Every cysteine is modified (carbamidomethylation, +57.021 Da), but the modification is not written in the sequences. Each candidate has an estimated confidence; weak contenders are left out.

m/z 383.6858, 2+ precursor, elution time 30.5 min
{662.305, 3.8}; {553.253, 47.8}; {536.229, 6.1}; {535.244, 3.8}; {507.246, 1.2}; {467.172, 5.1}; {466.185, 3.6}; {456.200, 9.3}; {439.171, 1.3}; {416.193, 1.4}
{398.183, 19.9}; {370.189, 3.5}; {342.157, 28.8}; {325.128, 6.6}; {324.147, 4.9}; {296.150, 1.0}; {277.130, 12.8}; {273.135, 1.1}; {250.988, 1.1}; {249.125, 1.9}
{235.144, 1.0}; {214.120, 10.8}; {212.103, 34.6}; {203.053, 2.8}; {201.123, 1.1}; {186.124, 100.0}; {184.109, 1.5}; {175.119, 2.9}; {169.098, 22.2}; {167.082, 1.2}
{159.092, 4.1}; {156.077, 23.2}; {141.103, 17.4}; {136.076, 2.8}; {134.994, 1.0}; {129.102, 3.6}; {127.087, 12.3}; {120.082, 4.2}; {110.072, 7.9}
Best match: NVPNWH
Probability: 95%
PTMs: none; Mass error: +1.6 ppm; Protein match: GTP-binding nuclear protein Ran (RAN, P62826); Location: 100-105; Species: Homo sapiens; Observed mass: 765.357 Da; Residues whose order the peaks leave open: N1-V2
Peak assignments:
{662.305, 3.8} = none; {553.253, 47.8} = y4; {536.229, 6.1} = y4-NH3; {535.244, 3.8} = y4-H2O; {507.246, 1.2} = none; {467.172, 5.1} = none; {466.185, 3.6} = none; {456.200, 9.3} = y3; {439.171, 1.3} = y3-NH3; {416.193, 1.4} = none
{398.183, 19.9} = internal-PNW; {370.189, 3.5} = none; {342.157, 28.8} = y2; {325.128, 6.6} = none; {324.147, 4.9} = y2-H2O; {296.150, 1.0} = none; {277.130, 12.8} = y4^2; {273.135, 1.1} = none; {250.988, 1.1} = none; {249.125, 1.9} = none
{235.144, 1.0} = none; {214.120, 10.8} = b2; {212.103, 34.6} = internal-PN; {203.053, 2.8} = none; {201.123, 1.1} = none; {186.124, 100.0} = a2; {184.109, 1.5} = internal-PN-CO; {175.119, 2.9} = none; {169.098, 22.2} = none; {167.082, 1.2} = none
{159.092, 4.1} = W immonium; {156.077, 23.2} = y1; {141.103, 17.4} = none; {136.076, 2.8} = none; {134.994, 1.0} = none; {129.102, 3.6} = none; {127.087, 12.3} = none; {120.082, 4.2} = none; {110.072, 7.9} = H immonium

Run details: The analysed material came from Homo sapiens. Fragmentation method: HCD.